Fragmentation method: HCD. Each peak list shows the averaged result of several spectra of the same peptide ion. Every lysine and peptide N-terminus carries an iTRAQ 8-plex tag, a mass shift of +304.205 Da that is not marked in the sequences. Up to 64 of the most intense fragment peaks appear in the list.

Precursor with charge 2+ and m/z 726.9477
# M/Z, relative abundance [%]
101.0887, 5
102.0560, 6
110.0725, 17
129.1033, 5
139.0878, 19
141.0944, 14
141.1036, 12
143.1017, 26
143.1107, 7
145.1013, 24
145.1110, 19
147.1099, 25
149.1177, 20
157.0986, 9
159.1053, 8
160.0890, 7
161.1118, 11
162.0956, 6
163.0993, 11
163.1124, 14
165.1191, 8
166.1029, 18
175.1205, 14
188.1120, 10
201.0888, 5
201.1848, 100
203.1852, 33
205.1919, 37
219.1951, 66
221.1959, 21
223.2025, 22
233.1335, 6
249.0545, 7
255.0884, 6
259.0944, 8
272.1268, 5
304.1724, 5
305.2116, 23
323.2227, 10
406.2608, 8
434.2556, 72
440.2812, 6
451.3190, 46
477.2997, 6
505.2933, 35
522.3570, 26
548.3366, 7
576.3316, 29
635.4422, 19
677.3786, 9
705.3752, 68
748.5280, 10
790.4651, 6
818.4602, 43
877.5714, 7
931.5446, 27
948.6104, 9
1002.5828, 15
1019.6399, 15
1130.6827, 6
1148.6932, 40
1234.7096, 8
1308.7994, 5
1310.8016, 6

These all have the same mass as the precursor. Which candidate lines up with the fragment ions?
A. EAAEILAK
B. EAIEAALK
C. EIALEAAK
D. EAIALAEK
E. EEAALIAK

Option A, EAAEILAK. How many b and y ions match? 14 for A, 8 for B, 6 for C, 6 for D and 10 for E.

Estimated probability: 0.99
Fragment annotation:
- 102.06: imm. E
- 272.13: AAE internal
- 305.21: whole tag
- 406.26: a1
- 434.26: b1
- 451.32: y1
- 477.30: a2
- 505.29: b2
- 522.36: y2
- 548.34: a3
- 576.33: b3
- 635.44: y3
- 677.38: a4
- 705.38: b4
- 748.53: y4
- 790.47: a5
- 818.46: b5
- 877.57: y5
- 931.54: b6
- 948.61: y6
- 1002.58: b7
- 1019.64: y7